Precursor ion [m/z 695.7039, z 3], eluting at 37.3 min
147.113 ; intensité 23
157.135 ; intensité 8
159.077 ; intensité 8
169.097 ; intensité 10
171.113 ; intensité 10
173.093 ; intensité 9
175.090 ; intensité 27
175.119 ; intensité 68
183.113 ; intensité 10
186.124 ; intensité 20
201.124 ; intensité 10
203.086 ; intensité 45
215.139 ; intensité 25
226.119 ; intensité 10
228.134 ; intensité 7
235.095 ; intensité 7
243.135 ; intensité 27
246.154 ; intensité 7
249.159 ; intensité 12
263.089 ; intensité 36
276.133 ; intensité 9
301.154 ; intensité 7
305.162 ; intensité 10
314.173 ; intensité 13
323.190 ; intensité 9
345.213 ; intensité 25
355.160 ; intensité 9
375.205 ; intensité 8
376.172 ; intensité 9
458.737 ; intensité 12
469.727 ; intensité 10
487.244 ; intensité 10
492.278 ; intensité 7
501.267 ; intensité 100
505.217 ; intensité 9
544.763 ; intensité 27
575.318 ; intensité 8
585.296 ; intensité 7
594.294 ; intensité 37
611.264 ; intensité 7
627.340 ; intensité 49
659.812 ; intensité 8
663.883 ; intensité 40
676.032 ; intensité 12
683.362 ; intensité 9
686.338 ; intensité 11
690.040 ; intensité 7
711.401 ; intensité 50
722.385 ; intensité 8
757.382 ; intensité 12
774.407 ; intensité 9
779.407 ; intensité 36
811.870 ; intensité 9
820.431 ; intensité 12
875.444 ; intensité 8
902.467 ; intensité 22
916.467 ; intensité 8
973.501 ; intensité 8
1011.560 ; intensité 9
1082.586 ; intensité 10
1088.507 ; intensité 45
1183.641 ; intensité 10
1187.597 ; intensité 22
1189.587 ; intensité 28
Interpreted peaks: 147.113 (y1), 501.267 (y4), 711.401 (y6), 1011.560 (y9), 1082.586 (y10), 1183.641 (y11), 627.340 (b5), 314.173 (b5^2), 774.407 (b6), 902.467 (b7), 1189.587 (b10), 757.382 (b6-17), 301.154 (int. QTA), 355.160 (int. PQE)
Peptide matches:
1. RWVGQFQTADGKPIPQEK: 99%
Modified residues: none
Molecular formula: C94H145N27O27
Calculated monoisotopic mass: 2084.0803 Da
Precursor error: +4.6 ppm
Matched intensity: 30%
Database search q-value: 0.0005
Protein: Uncharacterized protein (MXAN_7038, Q1CWS2)
Residues: 133-150
Residues the ladder does not order: R1-Q5, G11-K12, P13-I14, P15-E17

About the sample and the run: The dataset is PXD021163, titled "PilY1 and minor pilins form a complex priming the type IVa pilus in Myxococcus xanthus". The sample originates from Myxococcus xanthus DK 1622. The sample: strain: DK1622 derivative. Digest: trypsin. The mass spectrometer used for acquisition was Q Exactive.